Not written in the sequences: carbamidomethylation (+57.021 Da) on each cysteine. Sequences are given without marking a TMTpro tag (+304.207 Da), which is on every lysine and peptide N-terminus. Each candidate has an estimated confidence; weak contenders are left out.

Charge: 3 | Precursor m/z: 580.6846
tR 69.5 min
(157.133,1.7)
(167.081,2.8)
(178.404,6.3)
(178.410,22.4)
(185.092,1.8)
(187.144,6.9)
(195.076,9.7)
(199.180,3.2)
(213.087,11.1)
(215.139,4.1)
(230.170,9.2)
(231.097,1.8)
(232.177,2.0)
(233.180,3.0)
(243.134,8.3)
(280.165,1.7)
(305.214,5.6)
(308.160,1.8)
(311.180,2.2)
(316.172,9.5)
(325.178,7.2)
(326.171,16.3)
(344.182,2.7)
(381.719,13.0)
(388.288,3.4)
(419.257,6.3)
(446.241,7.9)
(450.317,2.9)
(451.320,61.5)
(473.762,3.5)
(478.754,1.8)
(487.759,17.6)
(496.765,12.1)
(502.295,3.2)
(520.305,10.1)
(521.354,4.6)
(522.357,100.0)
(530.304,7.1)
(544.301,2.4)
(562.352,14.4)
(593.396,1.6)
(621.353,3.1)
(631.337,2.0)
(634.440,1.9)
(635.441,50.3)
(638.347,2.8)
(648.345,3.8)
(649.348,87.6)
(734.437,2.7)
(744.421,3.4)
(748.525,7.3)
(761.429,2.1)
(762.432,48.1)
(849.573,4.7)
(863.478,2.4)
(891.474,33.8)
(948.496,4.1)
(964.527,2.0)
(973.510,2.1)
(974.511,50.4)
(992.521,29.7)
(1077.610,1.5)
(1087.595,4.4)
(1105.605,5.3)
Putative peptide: NTELETLLAK
How sure: 99%
Mods: only the fixed ones
Calculated monoisotopic mass: 1739.0326 Da
Mass error: -0.4 ppm
Matched intensity: 75%
Backbone bonds with an ion: 9 of 9
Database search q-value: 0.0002
Protein's organism: Homo sapiens
Measured neutral mass: 1739.032 Da
Residues the ladder does not order: none
Peak annotations: 451.32 is y1, 522.36 is y2, 635.44 is y3, 748.53 is y4, 849.57 is y5, 419.26 is b1, 520.31 is b2, 649.35 is b3, 762.43 is b4, 891.47 is b5, 992.52 is b6, 1105.61 is b7, 502.30 is b2-18, 631.34 is b3-18, 744.42 is b4-18, 974.51 is b6-18, 1087.60 is b7-18, 621.35 is a3, 734.44 is a4, 863.48 is a5, 964.53 is a6, 1077.61 is a7, 187.14 is int. TL-28, 213.09 is int. TE-18, 215.14 is int. TL, 231.10 is int. TE, 243.13 is int. EL, 326.17 is int. TEL-18, 344.18 is int. TEL, 305.21 is intact tag

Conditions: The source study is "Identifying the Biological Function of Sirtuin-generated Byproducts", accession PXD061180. The biological material was derived from Homo sapiens. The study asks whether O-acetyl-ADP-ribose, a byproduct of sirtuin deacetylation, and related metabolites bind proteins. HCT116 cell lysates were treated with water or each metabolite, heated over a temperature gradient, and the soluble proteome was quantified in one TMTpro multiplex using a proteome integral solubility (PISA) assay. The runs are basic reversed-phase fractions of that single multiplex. The sample: strain: HCT116; material: cell lysate; extract: soluble fraction after 48-58 °C heat gradient; multiplexed treatments: water control, O-acetyl-ADP-ribose, ADP-ribose, nicotinamide, NAD, AMP (1 mM each). The proteins had been digested by trypsin. MS/MS on Orbitrap Fusion Lumos, fragmentation by HCD.